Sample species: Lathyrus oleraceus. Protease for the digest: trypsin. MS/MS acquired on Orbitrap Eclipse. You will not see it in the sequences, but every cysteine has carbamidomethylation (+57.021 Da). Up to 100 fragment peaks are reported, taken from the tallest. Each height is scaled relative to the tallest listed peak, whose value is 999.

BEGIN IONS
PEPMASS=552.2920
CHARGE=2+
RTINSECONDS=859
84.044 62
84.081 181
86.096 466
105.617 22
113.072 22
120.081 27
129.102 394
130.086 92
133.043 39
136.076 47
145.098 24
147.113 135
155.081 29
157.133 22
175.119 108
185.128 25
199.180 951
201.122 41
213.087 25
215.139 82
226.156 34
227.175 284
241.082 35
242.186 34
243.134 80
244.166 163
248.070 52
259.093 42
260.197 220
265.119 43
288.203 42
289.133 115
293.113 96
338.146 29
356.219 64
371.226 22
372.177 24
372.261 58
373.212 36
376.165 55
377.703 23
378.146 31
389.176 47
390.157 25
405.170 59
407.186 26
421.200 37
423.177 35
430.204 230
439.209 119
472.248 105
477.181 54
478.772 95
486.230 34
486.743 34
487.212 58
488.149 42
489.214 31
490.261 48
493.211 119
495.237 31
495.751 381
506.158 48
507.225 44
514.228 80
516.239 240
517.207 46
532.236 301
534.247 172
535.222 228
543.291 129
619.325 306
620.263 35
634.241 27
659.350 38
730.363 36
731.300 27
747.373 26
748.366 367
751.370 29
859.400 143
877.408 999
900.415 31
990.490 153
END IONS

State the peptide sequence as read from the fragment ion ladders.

A neutral mass of 1102.569 Da follows from the precursor at m/z 552.2920 with charge 2+.

We read the y series from the C-terminus, starting from water plus a proton (19.018):
y1 147.113: +128.095 = K
y2 244.166: +97.053 = P
y3 372.261: +128.095 = K
y5 619.325: +247.064 = maybe C(+57.02) + S; order not shown
y6 748.366: +129.041 = E
y7 877.408: +129.042 = E
y8 990.490: +113.082 = L/I
Interval from the last y ion to the full peptide (MH+): 113.09 = L/I

b series | from N-terminus | start H+ (1.007):
b2 227.175: +226.168 = a mass that would fit L/I + L/I
b3 356.219: +129.044 = E

Reading, N- to C-terminus: LLEE[247.064]KPK (unresolved stretches are given as masses). I and L are not distinguished.

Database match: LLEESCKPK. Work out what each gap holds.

247.064: SC[+57.0215], 247.063 by calculation
Peptide mass: 1102.569 Da (calculated).

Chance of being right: 99%
Fragment assignments: [(84.044, "Imm-E-H2O"), (84.081, "Imm-K-NH3"), (86.096, "Imm-L/I"), (129.102, "y1-H2O"), (130.086, "y1-NH3"), (133.043, "Imm-C(cam)"), (147.113, "y1"), (199.180, "a2"), (215.139, "int(LE-CO)"), (226.156, "y2-H2O"), (227.175, "b2"), (241.082, "int(EE-H2O)"), (243.134, "int(LE)"), (244.166, "y2"), (248.070, "int(SC)"), (259.093, "int(EE)"), (289.133, "int(CK)"), (356.219, "b3"), (372.177, "int(LEE)"), (372.261, "y3"), (376.165, "int(SCK)"), (430.204, "y7-H2O^2+"), (439.209, "y7^2+"), (486.743, "y8-H2O^2+"), (495.751, "y8^2+"), (506.158, "int(EESC)"), (543.291, "precursor-H2O^2+"), (619.325, "y5"), (730.363, "y6-H2O"), (748.366, "y6"), (859.400, "y7-H2O"), (877.408, "y7"), (990.490, "y8")]